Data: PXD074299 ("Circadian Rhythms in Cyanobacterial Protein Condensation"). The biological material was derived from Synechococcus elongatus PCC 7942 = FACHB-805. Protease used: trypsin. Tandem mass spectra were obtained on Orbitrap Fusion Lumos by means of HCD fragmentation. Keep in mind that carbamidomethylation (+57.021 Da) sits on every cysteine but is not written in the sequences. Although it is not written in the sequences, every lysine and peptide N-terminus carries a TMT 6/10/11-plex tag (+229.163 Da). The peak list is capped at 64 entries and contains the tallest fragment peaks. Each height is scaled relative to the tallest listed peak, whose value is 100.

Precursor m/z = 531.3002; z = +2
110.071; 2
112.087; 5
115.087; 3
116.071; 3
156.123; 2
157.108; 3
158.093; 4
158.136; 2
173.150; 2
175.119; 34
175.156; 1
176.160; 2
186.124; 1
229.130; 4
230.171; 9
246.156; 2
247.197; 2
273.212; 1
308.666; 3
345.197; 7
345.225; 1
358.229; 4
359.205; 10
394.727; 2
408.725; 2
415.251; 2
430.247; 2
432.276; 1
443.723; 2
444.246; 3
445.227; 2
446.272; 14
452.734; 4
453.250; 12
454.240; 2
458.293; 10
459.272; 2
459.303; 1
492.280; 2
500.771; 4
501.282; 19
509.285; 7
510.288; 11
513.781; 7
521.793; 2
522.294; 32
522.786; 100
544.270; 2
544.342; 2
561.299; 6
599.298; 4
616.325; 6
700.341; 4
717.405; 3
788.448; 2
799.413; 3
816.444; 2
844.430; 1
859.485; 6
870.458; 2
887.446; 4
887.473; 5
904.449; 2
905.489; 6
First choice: DRDTVAR [secure, 99%]
Elemental formula: C40[13C]4H77N14[15N]O15; Monoisotopic mass: 1060.5828 Da; Precursor mass error: +2.9 ppm; Share of listed intensity explained: 67%; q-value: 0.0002; Organism: Synechococcus elongatus; Neutral mass: 1060.586 Da; Residues the ladder does not order: none
Peak assignments:
y1 +R 175.119
y2 +A 246.156
y3 +V 345.225
y4 +T 446.272
y5 +D 561.299
y6 +R 717.405
y6(2+) 359.205
b1 +D 345.197
b3 +RD 616.325
b5 +TV 816.444
b5(2+) 408.725
b6 +A 887.473
b6(2+) 444.246
y1-H2O 157.108
y1-NH3 158.093
y2-NH3 229.130
y5-NH3 544.270
b3-NH3 599.298
b4-NH3 700.341
b5-NH3 799.413
b6-NH3 870.458
a5 788.448
a6 859.485
parent-H2O(2+) 522.294
parent-NH3(2+) 522.786
Imm-R-NH3 112.087
tag ion 230.171